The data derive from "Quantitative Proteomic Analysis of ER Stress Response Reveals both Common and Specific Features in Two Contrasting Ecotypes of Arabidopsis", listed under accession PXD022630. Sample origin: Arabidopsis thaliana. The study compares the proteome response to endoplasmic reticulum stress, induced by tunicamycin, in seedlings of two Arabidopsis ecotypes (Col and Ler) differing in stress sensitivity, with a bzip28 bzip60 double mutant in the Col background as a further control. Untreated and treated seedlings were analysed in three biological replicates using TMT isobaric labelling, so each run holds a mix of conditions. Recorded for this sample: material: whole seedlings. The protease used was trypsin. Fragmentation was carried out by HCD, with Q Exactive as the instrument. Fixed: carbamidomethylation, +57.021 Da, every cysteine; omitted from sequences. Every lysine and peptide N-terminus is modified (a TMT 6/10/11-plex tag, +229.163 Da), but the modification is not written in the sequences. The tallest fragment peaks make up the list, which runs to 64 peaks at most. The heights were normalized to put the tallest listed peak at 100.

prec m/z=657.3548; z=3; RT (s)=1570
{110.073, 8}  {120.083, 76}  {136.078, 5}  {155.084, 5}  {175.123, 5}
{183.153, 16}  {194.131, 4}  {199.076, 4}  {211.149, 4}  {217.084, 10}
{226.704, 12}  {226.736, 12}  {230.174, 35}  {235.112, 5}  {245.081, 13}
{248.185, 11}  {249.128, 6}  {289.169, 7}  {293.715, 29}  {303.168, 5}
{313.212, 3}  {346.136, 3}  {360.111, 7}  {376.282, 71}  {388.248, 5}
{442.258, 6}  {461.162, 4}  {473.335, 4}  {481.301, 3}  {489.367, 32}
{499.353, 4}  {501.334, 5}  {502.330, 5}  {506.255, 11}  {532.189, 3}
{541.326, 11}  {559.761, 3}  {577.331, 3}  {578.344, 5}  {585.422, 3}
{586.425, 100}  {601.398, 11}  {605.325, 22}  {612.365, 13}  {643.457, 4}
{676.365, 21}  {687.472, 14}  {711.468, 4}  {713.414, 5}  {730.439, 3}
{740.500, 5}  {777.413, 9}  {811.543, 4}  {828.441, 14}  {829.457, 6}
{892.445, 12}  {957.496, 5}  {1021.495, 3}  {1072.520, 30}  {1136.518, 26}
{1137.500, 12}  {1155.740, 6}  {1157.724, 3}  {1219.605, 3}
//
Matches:
1) M[Oxidation]EVATDEDFTPIK (0.99)
Chemical formula: C81[13C]8H142N16[15N]2O29S | Error: +15.5 ppm | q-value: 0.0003 | Neutral mass: 1969.043 Da | Residues whose order the peaks leave open: M1-E2
Peak annotations: 376.28 [y1] | 489.37 [y2] | 586.43 [y3] | 293.72 [y3++] | 687.47 [y4] | 506.26 [b2] | 605.33 [b3] | 676.37 [b4] | 777.41 [b5] | 892.45 [b6] | 1021.50 [b7] | 1136.52 [b8] | 442.26 [b2-CH4SO] | 541.33 [b3-CH4SO] | 612.37 [b4-CH4SO] | 713.41 [b5-CH4SO] | 828.44 [b6-CH4SO] | 957.50 [b7-CH4SO] | 1072.52 [b8-CH4SO] | 577.33 [a3] | 183.15 [int. PI-CO] | 199.08 [int. TD-H2O] | 211.15 [int. PI] | 217.08 [int. TD] | 245.08 [int. DE] | 249.13 [int. FT] | 346.14 [int. TDE] | 360.11 [int. DED] | 461.16 [int. TDED] | 120.08 [imm. F] | 230.17 [cleaved tag] | 829.46 [b6-CH4SO iso1]